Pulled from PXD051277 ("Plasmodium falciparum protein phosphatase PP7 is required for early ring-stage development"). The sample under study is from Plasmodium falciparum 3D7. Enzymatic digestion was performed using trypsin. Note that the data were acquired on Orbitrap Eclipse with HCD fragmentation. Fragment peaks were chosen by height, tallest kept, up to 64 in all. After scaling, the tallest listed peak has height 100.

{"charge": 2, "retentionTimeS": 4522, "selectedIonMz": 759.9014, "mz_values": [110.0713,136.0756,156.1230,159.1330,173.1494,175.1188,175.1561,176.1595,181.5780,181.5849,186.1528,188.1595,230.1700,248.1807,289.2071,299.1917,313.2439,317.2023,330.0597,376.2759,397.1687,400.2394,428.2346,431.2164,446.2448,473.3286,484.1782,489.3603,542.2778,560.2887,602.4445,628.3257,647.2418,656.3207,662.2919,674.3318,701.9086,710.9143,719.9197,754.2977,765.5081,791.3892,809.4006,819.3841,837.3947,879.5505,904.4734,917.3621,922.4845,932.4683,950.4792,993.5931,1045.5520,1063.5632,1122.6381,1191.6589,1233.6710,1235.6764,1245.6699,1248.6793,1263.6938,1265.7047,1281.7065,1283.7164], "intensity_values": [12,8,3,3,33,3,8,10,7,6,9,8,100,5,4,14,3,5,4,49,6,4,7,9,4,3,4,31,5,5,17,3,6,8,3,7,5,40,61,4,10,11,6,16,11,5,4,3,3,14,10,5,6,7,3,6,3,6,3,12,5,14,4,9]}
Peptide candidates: {"[TMT6plex]-S[Phospho]ENNYIIK[TMT6plex]": "99%"}
Modified residues: a TMT 6/10/11-plex tag on the N-terminus, phosphorylation on S1 and a TMT 6/10/11-plex tag on K8 | Theoretical neutral mass: 1517.7897 Da | Share of listed intensity explained: 48% | Bonds covered: 7 of 7 | Source protein: Phosphoinositide-binding protein, putative (PF3D7_0704400, Q8IC26) | Location: 692-699 | Protein's organism: Plasmodium falciparum | Order not shown by the fragments: none
Fragment matches: 230.1700 tag ion, 376.2759 y1, 710.9143 parent-H3PO4++, 489.3603 y2, 602.4445 y3, 819.3841 b5-H3PO4, 932.4683 b6-H3PO4, 765.5081 y4, 136.0756 imm Y, 656.3207 b4-H3PO4, 428.2346 b2-H3PO4, 397.1687 b1, 1045.5520 b7-H3PO4, 993.5931 y6, 879.5505 y5, 542.2778 b3-H3PO4, 754.2977 b4, 1122.6381 y7, 917.3621 b5